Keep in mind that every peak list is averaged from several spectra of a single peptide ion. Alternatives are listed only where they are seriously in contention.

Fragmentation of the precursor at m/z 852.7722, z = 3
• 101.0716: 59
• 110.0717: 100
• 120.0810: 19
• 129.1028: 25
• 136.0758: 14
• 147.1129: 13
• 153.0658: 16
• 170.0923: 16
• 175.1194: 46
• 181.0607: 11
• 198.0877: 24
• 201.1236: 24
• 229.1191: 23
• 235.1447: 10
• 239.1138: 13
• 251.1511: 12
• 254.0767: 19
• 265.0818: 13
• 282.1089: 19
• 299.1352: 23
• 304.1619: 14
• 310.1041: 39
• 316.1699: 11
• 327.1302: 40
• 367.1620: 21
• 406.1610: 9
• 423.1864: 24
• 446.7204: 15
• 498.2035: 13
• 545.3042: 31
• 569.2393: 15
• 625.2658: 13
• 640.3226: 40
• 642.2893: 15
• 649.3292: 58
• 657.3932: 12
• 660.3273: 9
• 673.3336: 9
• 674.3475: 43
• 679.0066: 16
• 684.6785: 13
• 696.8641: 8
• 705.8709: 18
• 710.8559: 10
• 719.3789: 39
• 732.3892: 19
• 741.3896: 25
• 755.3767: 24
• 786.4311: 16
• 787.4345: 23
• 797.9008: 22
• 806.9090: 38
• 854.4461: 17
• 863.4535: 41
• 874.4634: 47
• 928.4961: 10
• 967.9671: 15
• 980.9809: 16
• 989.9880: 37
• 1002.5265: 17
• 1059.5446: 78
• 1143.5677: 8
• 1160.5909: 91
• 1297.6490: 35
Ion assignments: 175.1194 is y1 | 304.1619 is y2 | 545.3042 is y4 | 674.3475 is y5 | 787.4345 is y6 | 874.4634 is y7 | 1002.5265 is y8 | 1059.5446 is y9 | 1160.5909 is y10 | 1297.6490 is y11 | 649.3292 is y11^2 | 705.8709 is y12^2 | 741.3896 is y13^2 | 806.9090 is y14^2 | 863.4535 is y15^2 | 1143.5677 is y10-NH3 | 640.3226 is y11-H2O^2 | 696.8641 is y12-H2O^2 | 732.3892 is y13-H2O^2 | 797.9008 is y14-H2O^2 | 854.4461 is y15-H2O^2 | 201.1236 is int(SL) | 239.1138 is int(HT) | 251.1511 is int(LH) | 316.1699 is int(LMA) | 101.0716 is imm Q | 110.0717 is imm H
First choice: VKGRM[Oxidation]NELMALHTGQSLEQIER
Probability: 65%
Competing matches: VKGRMNELM[Oxidation]ALHTGQSLEQIER, 35%
From protein: ATP-dependent Clp protease proteolytic subunit (clpP, P0A6G7) | Location: 159-180 | Taxon: Escherichia coli

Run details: Source organism: Escherichia coli. Fragmented by HCD.